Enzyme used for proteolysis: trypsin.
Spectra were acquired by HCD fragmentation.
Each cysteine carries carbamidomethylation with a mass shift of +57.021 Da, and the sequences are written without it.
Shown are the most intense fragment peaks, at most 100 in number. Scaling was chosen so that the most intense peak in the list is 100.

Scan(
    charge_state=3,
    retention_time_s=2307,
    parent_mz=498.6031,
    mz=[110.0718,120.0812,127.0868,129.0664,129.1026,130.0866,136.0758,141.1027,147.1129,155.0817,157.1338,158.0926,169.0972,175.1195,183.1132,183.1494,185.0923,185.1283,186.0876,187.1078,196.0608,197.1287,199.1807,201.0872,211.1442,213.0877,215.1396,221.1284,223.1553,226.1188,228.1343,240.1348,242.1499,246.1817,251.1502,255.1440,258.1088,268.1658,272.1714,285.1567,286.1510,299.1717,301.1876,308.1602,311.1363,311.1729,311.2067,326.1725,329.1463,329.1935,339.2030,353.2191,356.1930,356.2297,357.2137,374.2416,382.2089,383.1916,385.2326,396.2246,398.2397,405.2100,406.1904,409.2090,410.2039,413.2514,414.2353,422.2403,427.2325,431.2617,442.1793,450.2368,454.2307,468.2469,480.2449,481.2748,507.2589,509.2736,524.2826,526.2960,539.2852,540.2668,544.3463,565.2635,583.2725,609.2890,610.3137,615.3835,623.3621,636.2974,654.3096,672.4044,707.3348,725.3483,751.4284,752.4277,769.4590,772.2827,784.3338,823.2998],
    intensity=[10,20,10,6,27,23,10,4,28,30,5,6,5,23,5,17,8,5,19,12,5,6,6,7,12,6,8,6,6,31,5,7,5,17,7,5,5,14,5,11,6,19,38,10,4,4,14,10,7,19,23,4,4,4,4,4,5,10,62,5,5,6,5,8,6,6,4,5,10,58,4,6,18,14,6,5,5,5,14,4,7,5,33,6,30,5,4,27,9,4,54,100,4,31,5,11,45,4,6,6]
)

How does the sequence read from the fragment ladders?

The precursor at m/z 498.6031, charge 3+, has a neutral mass of 1492.787 Da.

y series from the C-terminal end, starting value H2O + H+ (19.018):
y1 147.1129: +128.0951 = K
y2 246.1817: +99.0688 = V
y3 374.2416: +128.0599 = Q
y4 431.2617: +57.0201 = G
y5 544.3463: +113.0846 = L/I
y6 615.3835: +71.0372 = A
y7 672.4044: +57.0209 = G
y8 769.4590: +97.0546 = P
From the final y ion to the full peptide (MH+): 724.34 = residues left unassigned

b ladder from the N-terminus, baseline proton = 1.007:
b2 213.0877: +212.0804 = a gap that fits D + P (order open)
b3 326.1725: +113.0848 = L/I
b4 383.1916: +57.0191 = G
b5 454.2307: +71.0391 = A
b6 583.2725: +129.0418 = E
b7 654.3096: +71.0371 = A
b8 725.3483: +71.0387 = A

That gives (212.0804 Da)LGAEAAPGALGQVK; these steps do not settle the rest. L = Leu or Ile.

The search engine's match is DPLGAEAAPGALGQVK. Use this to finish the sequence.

DP weighs 212.080, for the gap of 212.0804.
Total: 1492.789 Da calculated, 1492.787 Da from the precursor.

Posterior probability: 0.99
Explained peaks: {"y1": 147.1129, "y2": 246.1817, "y3": 374.2416, "y4": 431.2617, "y5": 544.3463, "y6": 615.3835, "y7": 672.4044, "y8": 769.4590, "y8(2+)": 385.2326, "b2": 213.0877, "b3": 326.1725, "b4": 383.1916, "b5": 454.2307, "b6": 583.2725, "b7": 654.3096, "b8": 725.3483, "y1-H2O": 129.1026, "y1-NH3": 130.0866, "y3-H2O": 356.2297, "y3-NH3": 357.2137, "y4-H2O": 413.2514, "y4-NH3": 414.2353, "y8-NH3": 752.4277, "b3-H2O": 308.1602, "b6-H2O": 565.2635, "b7-H2O": 636.2974, "b8-H2O": 707.3348, "a2": 185.0923, "internal PG-CO": 127.0868, "internal GA": 129.0664, "internal AP-CO": 141.1027, "internal PG": 155.0817, "internal AL-CO": 157.1338, "internal GQ-CO": 158.0926, "internal AP": 169.0972, "internal PL-CO": 183.1494, "internal AL": 185.1283, "internal GQ": 186.0876, "internal AE": 201.0872, "internal PL": 211.1442, "internal APG": 226.1188, "internal QV": 228.1343, "internal AAP": 240.1348, "internal LGA": 242.1499, "internal GAE": 258.1088, "internal PLG": 268.1658, "internal GQV": 285.1567, "internal LGQ": 299.1717, "internal GAEA": 329.1463, "internal PLGA": 339.2030, "internal PGALG": 396.2246, "internal LGQV": 398.2397, "internal PLGAE": 468.2469, "internal PGALGQ": 524.2826, "internal PLGAEA": 539.2852}